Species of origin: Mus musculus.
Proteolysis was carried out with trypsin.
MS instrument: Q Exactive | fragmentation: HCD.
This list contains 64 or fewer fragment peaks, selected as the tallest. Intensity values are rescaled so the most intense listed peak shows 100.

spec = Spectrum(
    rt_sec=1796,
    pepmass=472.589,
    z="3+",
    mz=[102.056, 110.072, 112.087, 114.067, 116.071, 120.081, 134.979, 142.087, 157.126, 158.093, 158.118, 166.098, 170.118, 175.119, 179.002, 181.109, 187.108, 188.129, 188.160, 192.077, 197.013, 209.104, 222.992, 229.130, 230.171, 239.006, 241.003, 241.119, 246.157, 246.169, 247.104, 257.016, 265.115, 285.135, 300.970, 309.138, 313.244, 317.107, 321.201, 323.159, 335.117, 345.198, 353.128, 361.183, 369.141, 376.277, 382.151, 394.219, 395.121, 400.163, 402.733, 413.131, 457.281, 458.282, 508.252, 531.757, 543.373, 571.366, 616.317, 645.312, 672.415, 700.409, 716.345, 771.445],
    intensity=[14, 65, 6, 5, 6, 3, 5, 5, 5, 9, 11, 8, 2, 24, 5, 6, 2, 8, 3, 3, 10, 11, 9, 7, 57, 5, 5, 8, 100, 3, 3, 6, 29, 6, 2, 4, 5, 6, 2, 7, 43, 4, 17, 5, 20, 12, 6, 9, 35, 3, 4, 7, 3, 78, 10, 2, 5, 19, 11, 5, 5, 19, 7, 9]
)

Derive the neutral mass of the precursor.
Take the m/z, subtract 1.00728, multiply what remains by 3, and you get 1414.745 Da.

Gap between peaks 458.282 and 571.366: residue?
Gap 113.084: leucine or isoleucine (L/I), residue mass 113.084.

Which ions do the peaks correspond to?
175.119 → y1
246.157 → y2
361.183 → y3
508.252 → y4
645.312 → y5
323.159 → y5²⁺
716.345 → y6
458.282 → b1
571.366 → b2
700.409 → b3
771.445 → b4
158.093 → y1-NH3
229.130 → y2-NH3
543.373 → a2
672.415 → a3
181.109 → int(AH-CO)
209.104 → int(AH)
285.135 → int(HF)
400.163 → int(HFD)
102.056 → imm E
110.072 → imm H
112.087 → imm R-NH3
120.081 → imm F
230.171 → whole tag

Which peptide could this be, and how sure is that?
[TMT6plex]-K[Succinyl]IEAHFDAR
Posterior probability: 90%